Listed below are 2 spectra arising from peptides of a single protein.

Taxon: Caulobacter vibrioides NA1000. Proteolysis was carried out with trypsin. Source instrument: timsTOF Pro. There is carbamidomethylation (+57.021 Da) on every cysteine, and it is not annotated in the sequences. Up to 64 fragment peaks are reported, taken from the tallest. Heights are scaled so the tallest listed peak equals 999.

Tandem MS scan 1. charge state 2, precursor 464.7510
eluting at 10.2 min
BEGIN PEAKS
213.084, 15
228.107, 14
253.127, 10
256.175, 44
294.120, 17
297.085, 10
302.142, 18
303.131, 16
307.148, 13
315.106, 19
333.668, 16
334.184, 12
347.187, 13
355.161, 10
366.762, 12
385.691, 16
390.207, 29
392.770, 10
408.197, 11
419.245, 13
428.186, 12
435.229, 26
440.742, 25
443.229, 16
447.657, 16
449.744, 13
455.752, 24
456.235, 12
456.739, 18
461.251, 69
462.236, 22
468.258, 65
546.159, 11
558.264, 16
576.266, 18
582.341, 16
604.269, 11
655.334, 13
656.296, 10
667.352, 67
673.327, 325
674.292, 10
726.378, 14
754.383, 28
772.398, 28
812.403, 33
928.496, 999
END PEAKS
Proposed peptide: VRPDAAGSR
Conf.: near certain
Explained peaks:
390.207 y4
461.251 y5 +A
576.266 y6 +D
673.327 y7 +P
256.175 b2 +VR
468.258 b4 +PD
667.352 b7 +AAG
334.184 b7^2
754.383 b8 +S
302.142 y3-NH3
443.229 y5-H2O
558.264 y6-H2O
656.296 y7-NH3
812.403 y8-NH3
455.752 prec-H2O^2
456.235 prec-NH3^2
928.496 prec
355.161 int PDAA

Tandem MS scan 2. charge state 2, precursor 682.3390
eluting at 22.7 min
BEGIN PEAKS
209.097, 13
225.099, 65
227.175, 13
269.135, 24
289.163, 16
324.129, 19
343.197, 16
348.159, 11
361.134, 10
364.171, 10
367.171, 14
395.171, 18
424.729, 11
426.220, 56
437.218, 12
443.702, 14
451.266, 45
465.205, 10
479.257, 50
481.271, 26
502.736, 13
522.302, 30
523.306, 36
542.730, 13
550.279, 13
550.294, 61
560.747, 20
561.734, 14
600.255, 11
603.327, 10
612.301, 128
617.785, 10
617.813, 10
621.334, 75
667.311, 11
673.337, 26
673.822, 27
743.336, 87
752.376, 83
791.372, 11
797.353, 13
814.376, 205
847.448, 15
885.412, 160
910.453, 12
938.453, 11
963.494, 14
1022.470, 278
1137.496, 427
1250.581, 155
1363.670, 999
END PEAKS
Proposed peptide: IIDHAAMWHGGR
Conf.: near certain
Explained peaks:
289.163 y3 +GGR
426.220 y4 +H
612.301 y5 +W
743.336 y6 +M
814.376 y7 +A
885.412 y8 +A
1022.470 y9 +H
1137.496 y10 +D
1250.581 y11 +I
227.175 b2 +II
479.257 b4 +DH
550.294 b5 +A
621.334 b6 +A
752.376 b7 +M
938.453 b8 +W
797.353 y7-NH3
603.327 b6-H2O
451.266 a4
522.302 a5
910.453 a8
673.337 prec-H2O^2
673.822 prec-NH3^2
1363.670 prec
324.129 int DHA

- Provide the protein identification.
  3-methylmercaptopropionyl-CoA ligase (CCNA_00970, A0A0H3C895).

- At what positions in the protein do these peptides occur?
  IIDHAAMWHGGR (15-26), VRPDAAGSR (967-975).

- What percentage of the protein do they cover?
  The coverage comes to 21 of 1006 residues, or 2%.